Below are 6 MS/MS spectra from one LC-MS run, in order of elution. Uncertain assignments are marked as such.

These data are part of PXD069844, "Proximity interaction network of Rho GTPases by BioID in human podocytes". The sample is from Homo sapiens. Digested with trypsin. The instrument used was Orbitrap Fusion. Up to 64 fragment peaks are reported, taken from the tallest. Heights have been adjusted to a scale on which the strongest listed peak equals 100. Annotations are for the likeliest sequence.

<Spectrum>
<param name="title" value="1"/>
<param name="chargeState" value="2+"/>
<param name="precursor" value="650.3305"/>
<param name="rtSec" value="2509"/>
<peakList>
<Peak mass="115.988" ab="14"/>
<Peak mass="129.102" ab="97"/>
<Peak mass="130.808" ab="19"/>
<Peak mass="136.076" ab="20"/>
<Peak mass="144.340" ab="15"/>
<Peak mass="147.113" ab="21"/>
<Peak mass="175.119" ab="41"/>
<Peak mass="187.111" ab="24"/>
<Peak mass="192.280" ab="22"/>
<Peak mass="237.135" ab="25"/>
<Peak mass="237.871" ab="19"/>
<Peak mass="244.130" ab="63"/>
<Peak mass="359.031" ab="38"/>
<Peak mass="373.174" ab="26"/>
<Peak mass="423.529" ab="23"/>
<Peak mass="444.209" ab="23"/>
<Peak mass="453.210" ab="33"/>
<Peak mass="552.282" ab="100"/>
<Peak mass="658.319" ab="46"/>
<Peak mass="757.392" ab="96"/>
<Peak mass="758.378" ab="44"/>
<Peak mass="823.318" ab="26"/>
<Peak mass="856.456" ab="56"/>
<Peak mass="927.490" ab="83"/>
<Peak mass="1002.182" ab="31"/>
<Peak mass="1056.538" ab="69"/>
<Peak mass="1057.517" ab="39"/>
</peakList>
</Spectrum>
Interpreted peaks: 757.392 (y(6)) | 927.490 (y(8)) | 1056.538 (y(9)) | 244.130 (b(2)) | 856.456 (y(7)) | 658.319 (y(5)) | 175.119 (y(1)) | 373.174 (b(3)) | 444.209 (b(4))
Suggested sequence: GK(+58.01)EAVVQEPER [fair, 75%]

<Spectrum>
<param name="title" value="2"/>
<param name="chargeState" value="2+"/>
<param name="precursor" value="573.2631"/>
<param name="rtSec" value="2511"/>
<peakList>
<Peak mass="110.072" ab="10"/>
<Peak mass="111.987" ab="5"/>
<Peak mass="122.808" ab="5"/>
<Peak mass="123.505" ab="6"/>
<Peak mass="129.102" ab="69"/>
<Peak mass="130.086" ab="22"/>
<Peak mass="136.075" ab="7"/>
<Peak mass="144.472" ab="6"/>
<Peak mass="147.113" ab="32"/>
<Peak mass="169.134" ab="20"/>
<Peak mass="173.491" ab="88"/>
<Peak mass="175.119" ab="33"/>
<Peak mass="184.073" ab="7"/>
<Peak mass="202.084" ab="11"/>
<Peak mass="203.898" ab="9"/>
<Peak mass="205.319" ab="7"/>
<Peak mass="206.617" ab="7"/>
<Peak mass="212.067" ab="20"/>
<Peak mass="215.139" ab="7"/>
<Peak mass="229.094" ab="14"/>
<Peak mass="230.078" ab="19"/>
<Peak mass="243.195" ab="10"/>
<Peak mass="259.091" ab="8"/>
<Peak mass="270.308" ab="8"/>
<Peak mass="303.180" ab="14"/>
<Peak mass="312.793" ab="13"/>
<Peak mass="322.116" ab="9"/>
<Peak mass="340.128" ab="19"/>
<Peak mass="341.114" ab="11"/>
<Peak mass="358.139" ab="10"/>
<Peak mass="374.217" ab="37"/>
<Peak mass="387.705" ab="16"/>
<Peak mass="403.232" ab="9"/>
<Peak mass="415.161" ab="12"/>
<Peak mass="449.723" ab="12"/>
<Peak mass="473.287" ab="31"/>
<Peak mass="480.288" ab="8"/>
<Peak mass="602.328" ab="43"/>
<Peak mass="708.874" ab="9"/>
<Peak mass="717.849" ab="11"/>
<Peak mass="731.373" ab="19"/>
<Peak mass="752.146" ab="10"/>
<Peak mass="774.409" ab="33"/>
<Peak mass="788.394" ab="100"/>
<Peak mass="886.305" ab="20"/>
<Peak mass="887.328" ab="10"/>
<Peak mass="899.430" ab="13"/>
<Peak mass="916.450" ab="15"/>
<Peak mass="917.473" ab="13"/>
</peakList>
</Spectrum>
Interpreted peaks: 788.394 (y(7)) | 602.328 (y(5)) | 374.217 (y(3)) | 175.119 (y(1)) | 473.287 (y(4)) | 212.067 (b(2)-H2O) | 230.078 (b(2)) | 340.128 (b(3)-H2O) | 731.373 (y(6)) | 916.450 (y(8)) | 303.180 (y(2)) | 899.430 (y(8)-NH3) | 415.161 (b(4)) | 449.723 (y(8)-H2O^2+) | 341.114 (b(3)-NH3) | 202.084 (a(2)) | 358.139 (b(3))
Suggested sequence: (+27.99)-NSQGEEVAQR [good, 85%]
Modifications: formylation on the N-terminus
Formula: C44H72N16O20
Backbone bonds with an ion: 8 of 9
Source protein: Lamin-B1 (LMNB1, P20700)
Taxon: Homo sapiens
Order taken from the database: N1-S2

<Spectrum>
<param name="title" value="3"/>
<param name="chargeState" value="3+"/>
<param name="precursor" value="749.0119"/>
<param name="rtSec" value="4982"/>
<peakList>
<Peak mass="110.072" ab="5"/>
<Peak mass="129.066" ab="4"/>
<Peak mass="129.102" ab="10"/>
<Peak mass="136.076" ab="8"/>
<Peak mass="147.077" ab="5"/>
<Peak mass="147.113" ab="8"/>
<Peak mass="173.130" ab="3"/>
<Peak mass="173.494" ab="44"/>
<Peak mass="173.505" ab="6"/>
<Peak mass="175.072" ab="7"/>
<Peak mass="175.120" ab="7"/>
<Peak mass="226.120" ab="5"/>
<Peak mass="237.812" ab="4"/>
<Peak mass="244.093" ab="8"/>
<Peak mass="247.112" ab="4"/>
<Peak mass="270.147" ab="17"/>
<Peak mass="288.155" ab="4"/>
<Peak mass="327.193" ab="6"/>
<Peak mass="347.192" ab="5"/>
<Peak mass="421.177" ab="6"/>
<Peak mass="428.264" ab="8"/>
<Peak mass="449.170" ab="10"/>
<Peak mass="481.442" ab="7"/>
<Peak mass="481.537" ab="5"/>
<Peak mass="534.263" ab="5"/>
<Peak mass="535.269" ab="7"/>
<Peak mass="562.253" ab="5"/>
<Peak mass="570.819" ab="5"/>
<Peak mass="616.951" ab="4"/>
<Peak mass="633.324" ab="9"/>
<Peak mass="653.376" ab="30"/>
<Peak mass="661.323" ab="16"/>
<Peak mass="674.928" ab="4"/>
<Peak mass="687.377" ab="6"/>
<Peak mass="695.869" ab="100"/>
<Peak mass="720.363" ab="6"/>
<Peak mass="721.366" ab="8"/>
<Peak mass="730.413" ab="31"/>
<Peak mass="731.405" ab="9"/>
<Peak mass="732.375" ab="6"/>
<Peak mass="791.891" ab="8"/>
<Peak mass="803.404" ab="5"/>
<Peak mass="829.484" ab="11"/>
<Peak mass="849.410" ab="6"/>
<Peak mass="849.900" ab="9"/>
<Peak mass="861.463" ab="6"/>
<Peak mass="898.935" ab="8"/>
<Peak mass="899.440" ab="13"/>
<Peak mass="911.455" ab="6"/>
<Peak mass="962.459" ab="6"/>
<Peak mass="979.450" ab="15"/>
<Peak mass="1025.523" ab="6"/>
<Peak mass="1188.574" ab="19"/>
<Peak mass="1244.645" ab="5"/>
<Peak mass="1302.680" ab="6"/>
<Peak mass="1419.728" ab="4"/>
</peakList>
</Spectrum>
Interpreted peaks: 653.376 (y(6)) | 1188.574 (y(10)) | 270.147 (b(3)-H2O) | 979.450 (y(17)^2+) | 899.440 (y(16)^2+ M+1) | 449.170 (b(4)) | 428.264 (y(4)) | 136.076 (Imm-Y) | 791.891 (y(14)^2+) | 898.935 (y(16)^2+) | 175.120 (y(1)) | 175.072 (b(2)) | 327.193 (y(6)^2+) | 911.455 (y(8)) | 1025.523 (y(9)) | 421.177 (a(4)) | 849.410 (y(15)^2+) | 110.072 (Imm-H) | 147.077 (a(2)) | 288.155 (b(3))
Suggested sequence: SSLC(+58.01)VN(+0.98)GSHIYNEEPQGPVR [firm, 98%]
Modifications: carboxymethylation on C4 and deamidation on N6
Formula: C94H145N27O35S
Backbone bonds with an ion: 11 of 19
Source protein: Rab11 family-interacting protein 5 (RAB11FIP5, Q9BXF6)
Taxon: Homo sapiens
Order taken from the database: G7-I10, P15-Q16, G17-V19

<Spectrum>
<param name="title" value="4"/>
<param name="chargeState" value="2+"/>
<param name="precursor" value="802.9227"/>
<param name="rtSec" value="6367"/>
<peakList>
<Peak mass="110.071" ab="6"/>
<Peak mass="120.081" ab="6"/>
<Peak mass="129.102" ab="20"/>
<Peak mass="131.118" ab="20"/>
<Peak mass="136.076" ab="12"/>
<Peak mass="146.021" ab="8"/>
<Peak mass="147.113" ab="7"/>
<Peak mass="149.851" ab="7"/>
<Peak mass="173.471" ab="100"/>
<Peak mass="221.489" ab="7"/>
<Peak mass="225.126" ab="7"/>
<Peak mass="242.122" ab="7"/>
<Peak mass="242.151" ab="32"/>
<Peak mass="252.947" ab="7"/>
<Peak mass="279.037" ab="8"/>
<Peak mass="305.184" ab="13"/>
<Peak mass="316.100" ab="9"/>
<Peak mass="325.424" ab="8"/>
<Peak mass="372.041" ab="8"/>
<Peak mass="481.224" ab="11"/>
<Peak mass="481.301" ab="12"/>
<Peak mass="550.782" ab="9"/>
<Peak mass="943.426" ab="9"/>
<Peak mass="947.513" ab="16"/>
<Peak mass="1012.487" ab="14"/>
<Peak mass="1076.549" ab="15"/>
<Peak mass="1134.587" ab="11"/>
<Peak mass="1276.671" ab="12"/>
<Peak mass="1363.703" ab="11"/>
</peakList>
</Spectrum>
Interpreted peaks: 242.151 (b(2)) | 129.102 (y(1)-H2O) | 947.513 (y(9)) | 1076.549 (y(10)) | 305.184 (y(3)) | 1276.671 (y(12)) | 1363.703 (y(13)) | 225.126 (b(2)-NH3) | 147.113 (y(1))
Suggested sequence: LQSSLES(+27.99)EVSVLASK [speculative, 20%] or LQSSLESEVS(+27.99)VLASK [speculative, 20%]
Too few site-determining ions to place the modification firmly.

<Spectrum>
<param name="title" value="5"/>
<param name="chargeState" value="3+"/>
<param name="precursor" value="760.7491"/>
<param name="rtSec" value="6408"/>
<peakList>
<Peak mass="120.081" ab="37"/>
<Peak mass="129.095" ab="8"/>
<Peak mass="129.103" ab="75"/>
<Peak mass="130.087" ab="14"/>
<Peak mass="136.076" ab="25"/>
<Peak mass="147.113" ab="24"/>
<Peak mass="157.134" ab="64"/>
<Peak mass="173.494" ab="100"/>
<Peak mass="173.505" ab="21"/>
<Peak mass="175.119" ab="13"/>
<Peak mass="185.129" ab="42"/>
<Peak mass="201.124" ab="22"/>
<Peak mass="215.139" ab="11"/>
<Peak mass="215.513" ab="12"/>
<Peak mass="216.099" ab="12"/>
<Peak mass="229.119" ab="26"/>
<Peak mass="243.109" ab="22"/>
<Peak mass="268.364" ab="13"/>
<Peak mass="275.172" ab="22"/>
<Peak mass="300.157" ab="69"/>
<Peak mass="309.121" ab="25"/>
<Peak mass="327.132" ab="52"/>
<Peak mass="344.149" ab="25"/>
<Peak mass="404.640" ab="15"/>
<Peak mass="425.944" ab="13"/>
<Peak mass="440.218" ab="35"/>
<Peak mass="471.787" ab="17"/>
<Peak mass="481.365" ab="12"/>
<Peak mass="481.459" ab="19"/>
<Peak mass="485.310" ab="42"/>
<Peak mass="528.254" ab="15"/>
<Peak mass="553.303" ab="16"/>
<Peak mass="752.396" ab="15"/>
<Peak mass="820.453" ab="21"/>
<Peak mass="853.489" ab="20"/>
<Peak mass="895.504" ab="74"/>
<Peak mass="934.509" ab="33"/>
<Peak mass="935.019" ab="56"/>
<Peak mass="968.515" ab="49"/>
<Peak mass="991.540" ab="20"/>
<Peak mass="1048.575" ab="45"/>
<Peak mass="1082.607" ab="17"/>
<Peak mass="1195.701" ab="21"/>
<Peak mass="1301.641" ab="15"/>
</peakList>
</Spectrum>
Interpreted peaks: 129.103 (y(1)-H2O) | 300.157 (b(3)) | 157.134 (a(2)) | 935.019 (y(16)^2+ M+1) | 185.129 (b(2)) | 485.310 (y(4)) | 934.509 (y(16)^2+) | 344.149 (int(DID)) | 147.113 (y(1)) | 275.172 (y(2)) | 820.453 (y(14)^2+) | 471.787 (y(8)^2+) | 130.087 (y(1)-NH3)
Suggested sequence: ALDIDLDK(+58.01)PLADSEKLPIQK [speculative, 30%]

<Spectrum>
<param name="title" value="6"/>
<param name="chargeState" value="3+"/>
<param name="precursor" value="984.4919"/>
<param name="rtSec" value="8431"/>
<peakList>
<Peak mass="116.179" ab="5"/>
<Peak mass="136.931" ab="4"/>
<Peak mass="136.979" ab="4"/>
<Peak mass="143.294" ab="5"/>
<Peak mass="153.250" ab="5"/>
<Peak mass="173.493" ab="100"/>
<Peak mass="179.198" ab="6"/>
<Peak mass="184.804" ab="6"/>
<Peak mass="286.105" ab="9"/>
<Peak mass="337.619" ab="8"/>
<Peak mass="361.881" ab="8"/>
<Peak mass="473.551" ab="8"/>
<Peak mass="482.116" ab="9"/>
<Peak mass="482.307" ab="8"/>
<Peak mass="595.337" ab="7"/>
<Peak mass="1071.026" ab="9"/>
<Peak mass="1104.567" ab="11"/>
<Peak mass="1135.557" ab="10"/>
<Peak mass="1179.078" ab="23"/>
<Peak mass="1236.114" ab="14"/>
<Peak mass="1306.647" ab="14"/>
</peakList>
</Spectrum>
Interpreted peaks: 1179.078 (y(22)^2+) | 1306.647 (y(12)) | 1104.567 (y(10)) | 1135.557 (y(21)^2+) | 1071.026 (y(20)^2+) | 595.337 (b(6))
Suggested sequence: IDGPVISESTPIAETIMASSNESLVVNR plus a sodium ion in place of a proton (+21.982 Da), site not determined [tentative, 40%]